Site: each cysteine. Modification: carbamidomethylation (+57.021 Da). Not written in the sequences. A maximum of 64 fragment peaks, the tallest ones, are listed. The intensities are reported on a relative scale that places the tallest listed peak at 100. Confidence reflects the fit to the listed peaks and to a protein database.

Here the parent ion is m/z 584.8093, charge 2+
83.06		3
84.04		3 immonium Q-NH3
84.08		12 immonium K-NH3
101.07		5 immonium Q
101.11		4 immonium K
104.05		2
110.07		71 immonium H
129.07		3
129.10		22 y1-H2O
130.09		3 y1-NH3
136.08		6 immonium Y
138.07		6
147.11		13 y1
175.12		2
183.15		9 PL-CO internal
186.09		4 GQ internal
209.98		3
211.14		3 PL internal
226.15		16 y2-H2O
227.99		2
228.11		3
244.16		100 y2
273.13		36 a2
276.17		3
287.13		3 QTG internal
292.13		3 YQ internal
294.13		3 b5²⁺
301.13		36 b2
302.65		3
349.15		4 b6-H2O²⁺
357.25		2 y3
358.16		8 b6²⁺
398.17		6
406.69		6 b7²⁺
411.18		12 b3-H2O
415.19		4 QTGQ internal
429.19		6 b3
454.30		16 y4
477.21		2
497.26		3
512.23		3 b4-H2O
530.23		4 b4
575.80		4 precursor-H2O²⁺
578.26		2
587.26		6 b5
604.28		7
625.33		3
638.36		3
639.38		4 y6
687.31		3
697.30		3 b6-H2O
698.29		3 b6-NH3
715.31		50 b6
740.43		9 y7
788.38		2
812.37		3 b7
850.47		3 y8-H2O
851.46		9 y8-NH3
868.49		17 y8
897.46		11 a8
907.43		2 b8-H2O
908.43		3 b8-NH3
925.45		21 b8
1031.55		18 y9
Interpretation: HYQTGQPLPK - 0.99
Chemical formula: C53H81N15O15; Precursor mass error: +0.3 ppm; Backbone bonds with an ion: 9 of 9; Precursor neutral mass: 1167.604 Da

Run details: Organisms in this study: Homo sapiens and Mus musculus. Enzyme used for proteolysis: trypsin. Spectra were acquired on Q Exactive.